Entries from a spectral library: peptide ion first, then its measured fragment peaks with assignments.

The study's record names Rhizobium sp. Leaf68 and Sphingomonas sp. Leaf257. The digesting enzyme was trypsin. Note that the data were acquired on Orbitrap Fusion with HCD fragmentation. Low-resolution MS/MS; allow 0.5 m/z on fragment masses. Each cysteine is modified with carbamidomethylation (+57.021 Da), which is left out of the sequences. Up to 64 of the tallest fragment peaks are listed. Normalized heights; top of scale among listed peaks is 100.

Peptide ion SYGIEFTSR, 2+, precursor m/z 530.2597
120.2: 13 Imm-F
129.1: 5
130.1: 4
136.1: 11 Imm-Y
143.1: 8
159.1: 4
160.0: 2
171.2: 4
175.1: 6 y(1)+
178.1: 5
223.1: 100 a(2)+
224.1: 4
244.1: 2 y(2)-H2O+
245.2: 2
251.1: 19 b(2)+
262.1: 4 y(2)+
266.1: 2
283.9: 2
288.2: 10
300.1: 2
308.1: 23 b(3)+
318.3: 2
344.8: 2
346.2: 2 y(3)-NH3+
363.2: 6 y(3)+
393.3: 7 a(4)+
403.1: 2 b(4)-H2O+
414.2: 12
415.2: 2
471.1: 3
486.3: 4
492.0: 4
503.3: 2
506.3: 3
510.3: 23 y(4)+
511.3: 3 y(4)+ M+1
514.5: 3
521.3: 5
539.4: 3
594.5: 4
595.3: 2
599.4: 2
608.3: 2
612.5: 5
621.3: 5 y(5)-H2O+
622.3: 3
624.5: 4
636.5: 2
639.4: 47 y(5)+
640.3: 9 y(5)+ M+1
646.3: 13
647.3: 2
652.4: 3
656.5: 3
658.3: 2
712.6: 2
725.5: 5
752.4: 9 y(6)+
753.3: 3 y(6)+ M+1
759.4: 8
760.5: 2
792.4: 2 y(7)-NH3+
809.5: 79 y(7)+
810.5: 14 y(7)+ M+1
Chance of being right: 99%